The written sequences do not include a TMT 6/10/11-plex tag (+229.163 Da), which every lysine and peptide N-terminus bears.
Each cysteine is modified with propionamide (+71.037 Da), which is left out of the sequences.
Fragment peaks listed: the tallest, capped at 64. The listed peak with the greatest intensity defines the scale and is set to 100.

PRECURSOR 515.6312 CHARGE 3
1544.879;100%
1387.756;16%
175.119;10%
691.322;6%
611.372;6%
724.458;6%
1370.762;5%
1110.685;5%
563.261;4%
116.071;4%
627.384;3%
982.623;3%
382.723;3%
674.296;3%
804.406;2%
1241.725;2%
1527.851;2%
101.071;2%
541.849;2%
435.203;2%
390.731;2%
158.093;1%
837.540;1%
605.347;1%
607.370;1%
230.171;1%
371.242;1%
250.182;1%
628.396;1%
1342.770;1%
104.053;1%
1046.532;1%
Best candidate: IRELLQQMER 0.99
Precursor error: +0.7 ppm | Matched intensity: 83% | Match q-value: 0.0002 | From protein: Glutathione S-transferase LANCL1 (Lancl1, O89112) | Residues: 40-49
Fragment matches:
1544.879;100% "prec"
1387.756;16% "?"
175.119;10% "y1"
691.322;6% "y5"
611.372;6% "b3-NH3"
724.458;6% "b4-NH3"
1370.762;5% "b9"
1110.685;5% "b7"
563.261;4% "y4"
116.071;4% "?"
627.384;3% "?"
982.623;3% "b6"
382.723;3% "?"
674.296;3% "y5-NH3"
804.406;2% "y6"
1241.725;2% "b8"
1527.851;2% "?"
101.071;2% "Imm-Q"
541.849;2% "?"
435.203;2% "y3"
390.731;2% "?"
158.093;1% "y1-NH3"
837.540;1% "b5-NH3"
605.347;1% "?"
607.370;1% "?"
230.171;1% "cleaved tag"
371.242;1% "b4++"
250.182;1% "b2++"
628.396;1% "b3"
1342.770;1% "a9"
104.053;1% "Imm-M"
1046.532;1% "y8"

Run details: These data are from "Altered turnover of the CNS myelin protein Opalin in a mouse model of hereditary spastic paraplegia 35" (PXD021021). Species of origin: Mus musculus. The proteins underwent trypsin digestion. Spectra were acquired on LTQ Orbitrap Velos. Processing: isotope clusters collapsed and converted to charge 1; other peaks left as measured.